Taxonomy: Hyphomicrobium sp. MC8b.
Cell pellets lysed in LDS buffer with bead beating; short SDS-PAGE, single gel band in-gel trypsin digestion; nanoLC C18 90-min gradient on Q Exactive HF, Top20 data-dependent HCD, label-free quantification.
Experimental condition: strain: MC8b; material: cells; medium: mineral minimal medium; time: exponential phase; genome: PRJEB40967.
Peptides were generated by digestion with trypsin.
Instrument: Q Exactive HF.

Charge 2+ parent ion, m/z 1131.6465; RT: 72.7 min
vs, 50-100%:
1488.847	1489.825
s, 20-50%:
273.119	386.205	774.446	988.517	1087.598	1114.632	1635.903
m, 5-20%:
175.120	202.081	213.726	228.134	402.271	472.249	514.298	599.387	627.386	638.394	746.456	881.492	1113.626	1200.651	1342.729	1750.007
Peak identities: 402.271 [y4]; 638.394 [y6]; 1488.847 [y15]; 1635.903 [y16]; 514.298 [b5]; 627.386 [b6]; 774.446 [b7]; 881.492 [b17++]; 599.387 [a6]; 746.456 [a7]; 273.119 [internal NSA]; 386.205 [internal INSA]
Leading candidate: KINSAIFPGIQGGPLMHVIAAK - 85%; else something unlisted - 15%
Monoisotopic mass: 2261.2718 Da
Intensity explained: 53%
Bonds covered: 6 of 21
Precursor neutral mass: 2261.278 Da
Stretches of unproven order: K1-A5, P8-M16, I19-K22